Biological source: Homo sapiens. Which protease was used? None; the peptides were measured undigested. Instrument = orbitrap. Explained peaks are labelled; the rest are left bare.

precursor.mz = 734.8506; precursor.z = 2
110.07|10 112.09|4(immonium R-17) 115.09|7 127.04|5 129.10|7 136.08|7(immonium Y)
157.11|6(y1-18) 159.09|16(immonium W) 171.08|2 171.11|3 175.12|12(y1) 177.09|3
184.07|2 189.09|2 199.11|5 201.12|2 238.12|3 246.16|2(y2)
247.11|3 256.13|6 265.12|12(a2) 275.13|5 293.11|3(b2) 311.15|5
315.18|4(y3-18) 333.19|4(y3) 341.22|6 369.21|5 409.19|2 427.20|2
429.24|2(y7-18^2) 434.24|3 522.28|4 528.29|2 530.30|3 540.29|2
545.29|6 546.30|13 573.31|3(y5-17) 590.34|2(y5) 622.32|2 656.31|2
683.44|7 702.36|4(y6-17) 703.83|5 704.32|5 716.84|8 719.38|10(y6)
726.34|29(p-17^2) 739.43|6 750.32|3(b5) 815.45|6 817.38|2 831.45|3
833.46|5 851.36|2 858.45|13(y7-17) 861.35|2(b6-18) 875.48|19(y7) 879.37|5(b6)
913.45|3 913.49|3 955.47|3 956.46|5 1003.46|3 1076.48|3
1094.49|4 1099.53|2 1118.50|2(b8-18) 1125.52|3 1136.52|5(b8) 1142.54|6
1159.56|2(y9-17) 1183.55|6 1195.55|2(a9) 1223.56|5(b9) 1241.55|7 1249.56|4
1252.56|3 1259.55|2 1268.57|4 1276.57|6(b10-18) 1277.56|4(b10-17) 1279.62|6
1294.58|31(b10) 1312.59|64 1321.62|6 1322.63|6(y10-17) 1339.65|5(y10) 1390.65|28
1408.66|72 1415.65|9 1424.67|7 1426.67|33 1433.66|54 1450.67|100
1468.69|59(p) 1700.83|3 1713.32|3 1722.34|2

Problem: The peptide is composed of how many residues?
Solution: The peptide has 11 residues.

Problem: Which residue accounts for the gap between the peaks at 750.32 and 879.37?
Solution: They sit 129.05 apart, and that matches glutamate (E) (residue mass 129.04).

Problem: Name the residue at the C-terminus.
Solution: R, arginine.

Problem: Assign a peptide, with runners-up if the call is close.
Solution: EYWDRETRSAR
Match confidence: confident
Alternative assignments: none

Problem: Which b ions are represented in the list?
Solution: b2, b5, b6, b8, b9 and b10.